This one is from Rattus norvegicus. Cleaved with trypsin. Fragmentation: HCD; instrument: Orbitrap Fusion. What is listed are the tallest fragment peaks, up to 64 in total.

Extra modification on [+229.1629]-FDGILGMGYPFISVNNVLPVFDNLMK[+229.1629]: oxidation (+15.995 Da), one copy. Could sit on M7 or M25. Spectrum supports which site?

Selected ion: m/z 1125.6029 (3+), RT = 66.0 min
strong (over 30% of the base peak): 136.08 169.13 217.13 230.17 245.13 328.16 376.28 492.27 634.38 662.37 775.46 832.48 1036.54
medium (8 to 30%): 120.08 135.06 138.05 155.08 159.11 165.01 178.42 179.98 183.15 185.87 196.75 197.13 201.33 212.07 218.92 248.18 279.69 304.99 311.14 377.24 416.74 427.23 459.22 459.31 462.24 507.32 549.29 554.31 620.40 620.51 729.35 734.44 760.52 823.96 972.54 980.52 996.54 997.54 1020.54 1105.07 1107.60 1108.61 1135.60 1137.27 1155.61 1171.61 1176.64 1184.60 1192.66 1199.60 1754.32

The ions y_2 at 507.32, b_8 at 1036.54 and y_8 at 1192.66 fit M7 and not M25. Modification site M7, peptide [+229.1629]-FDGILGM[+15.9949]GYPFISVNNVLPVFDNLMK[+229.1629].

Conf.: 0.99
Identified fragments: tag ion 230.17; b_4 662.37; y_1 376.28; b_5 775.46; b_6 832.48; imm(Y) 136.08; b_2 492.27; a_4 634.38; b_8 1036.54; internal VNN 328.16; imm(F) 120.08; b_3 549.29; y_8 1192.66; y_2 507.32; b_8-64 972.54; internal VNNV 427.23; y_4 734.44; a_9 1171.61; y_3 620.40; b_1 377.24; b_9 1199.60; y_6 isotope 997.54; y_6 996.54; b_9-64 1135.60; internal PVFD 459.22